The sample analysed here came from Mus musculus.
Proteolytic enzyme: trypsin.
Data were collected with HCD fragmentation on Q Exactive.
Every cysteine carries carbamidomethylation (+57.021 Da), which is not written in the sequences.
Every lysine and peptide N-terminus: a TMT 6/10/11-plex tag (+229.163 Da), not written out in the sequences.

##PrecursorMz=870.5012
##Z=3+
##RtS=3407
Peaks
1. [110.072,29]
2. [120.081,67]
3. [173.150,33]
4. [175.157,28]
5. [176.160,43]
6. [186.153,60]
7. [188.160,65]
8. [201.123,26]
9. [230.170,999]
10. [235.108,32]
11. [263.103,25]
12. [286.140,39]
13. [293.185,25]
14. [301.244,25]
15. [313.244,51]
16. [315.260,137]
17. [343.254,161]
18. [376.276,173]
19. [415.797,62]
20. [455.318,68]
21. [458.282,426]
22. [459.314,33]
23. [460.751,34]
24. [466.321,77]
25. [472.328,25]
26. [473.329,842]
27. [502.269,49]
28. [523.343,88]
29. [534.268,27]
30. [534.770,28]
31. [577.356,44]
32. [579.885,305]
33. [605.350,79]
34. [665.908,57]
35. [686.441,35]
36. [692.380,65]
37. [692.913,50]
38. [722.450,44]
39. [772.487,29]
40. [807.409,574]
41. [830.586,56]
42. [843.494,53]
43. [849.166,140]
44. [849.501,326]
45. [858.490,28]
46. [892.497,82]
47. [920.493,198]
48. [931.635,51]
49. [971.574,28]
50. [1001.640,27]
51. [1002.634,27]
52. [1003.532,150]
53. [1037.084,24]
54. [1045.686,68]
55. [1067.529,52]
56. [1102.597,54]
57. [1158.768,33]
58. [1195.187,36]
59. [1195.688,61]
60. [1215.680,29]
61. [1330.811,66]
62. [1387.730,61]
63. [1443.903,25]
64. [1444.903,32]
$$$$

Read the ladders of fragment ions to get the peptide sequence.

With a charge of 3+, the precursor at m/z 870.5012 amounts to 2608.482 Da as a neutral molecule.

From a start of water plus a proton (19.018), the y ions read from the C-terminal end:
y1 376.276: +357.258 = K(+229.16)
y2 473.329: +97.053 = P
y3 830.586: +357.257 = K(+229.16)
y4 931.635: +101.049 = T
y5 1045.686: +114.051 = N
y6 1158.768: +113.082 = L/I
y8 1330.811: +172.043 = a gap that could be D + G
y9 1443.903: +113.092 = L/I
Final y -> MH+: 1165.59 = a gap, left open

Here is the b series, read from the N-terminus and starting from a proton (1.007):
b1 343.254: +342.247 = L/I with the terminal +229.16
b2 458.282: +115.028 = D
b3 605.350: +147.068 = F
b4 692.380: +87.030 = S
b5 807.409: +115.029 = D
b6 920.493: +113.084 = L/I
b7 1067.529: +147.036 = M(+15.99)

Joining the ladders at b 1067.529 and y 1443.903: 99.06 = V

Result: LDFSDLM(ox)VL(172.043 Da)LNTKPK, incomplete where a mass is shown. L = Leu or Ile.

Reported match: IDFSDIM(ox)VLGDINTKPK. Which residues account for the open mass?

172.043 = GD (calculated 172.048)
Peptide mass: 2608.475 Da (calculated).

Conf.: firm
Fragment ions: 120.081 F immonium, 230.170 tag ion, 235.108 internal-FS, 263.103 internal-DF, 286.140 internal-LGD, 315.260 a1, 343.254 b1, 376.276 y1, 415.797 y3²⁺, 455.318 y2-H2O, 458.282 b2, 459.314 internal-TK, 466.321 y4²⁺, 473.329 y2, 523.343 y5²⁺, 577.356 a3, 579.885 y6²⁺, 605.350 b3, 665.908 y8²⁺, 686.441 internal-INTK, 692.380 b4, 722.450 y9²⁺, 807.409 b5, 830.586 y3, 849.166 prec-CH4SO³⁺, 849.501 prec-CH4SO³⁺+i, 892.497 a6, 920.493 b6, 931.635 y4, 1003.532 b7-CH4SO, 1045.686 y5, 1067.529 b7, 1102.597 b8-CH4SO, 1158.768 y6, 1215.680 b9-CH4SO, 1330.811 y8, 1387.730 b11-CH4SO, 1443.903 y9, 1444.903 y9+i